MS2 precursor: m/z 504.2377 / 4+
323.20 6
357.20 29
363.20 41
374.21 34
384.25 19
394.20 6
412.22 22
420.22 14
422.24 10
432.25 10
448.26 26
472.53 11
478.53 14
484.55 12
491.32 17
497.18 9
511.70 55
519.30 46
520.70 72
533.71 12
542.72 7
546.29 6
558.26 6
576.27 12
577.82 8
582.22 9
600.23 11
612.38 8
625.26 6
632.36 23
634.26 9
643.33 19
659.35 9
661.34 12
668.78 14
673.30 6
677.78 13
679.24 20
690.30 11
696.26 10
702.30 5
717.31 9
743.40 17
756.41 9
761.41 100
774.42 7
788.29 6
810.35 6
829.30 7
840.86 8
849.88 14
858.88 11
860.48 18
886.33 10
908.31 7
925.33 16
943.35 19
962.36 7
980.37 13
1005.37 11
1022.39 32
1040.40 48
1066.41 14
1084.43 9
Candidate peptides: {"VGPPPAPSGGLPGTDNSDQAR with an aluminium ion in place of three protons (+23.958 Da); the site is not settled": "40%"}
Observed mass: 2012.922 Da
Fragment ions: b6 519.30; y10-H2O 1066.41; y10-H2O++ 533.71; y5 576.27; y10 1084.43; y7 829.30; y10++ 542.72; y6-NH3 673.30; y5-H2O 558.26

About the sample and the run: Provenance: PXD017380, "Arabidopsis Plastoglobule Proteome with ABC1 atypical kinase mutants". Sampled organism(s): Arabidopsis thaliana. Experimental condition: strain: Col-0; time: 2.5 weeks growth; medium: soil, 16 hour photoperiod. The protease used was trypsin. Spectra from Q Exactive.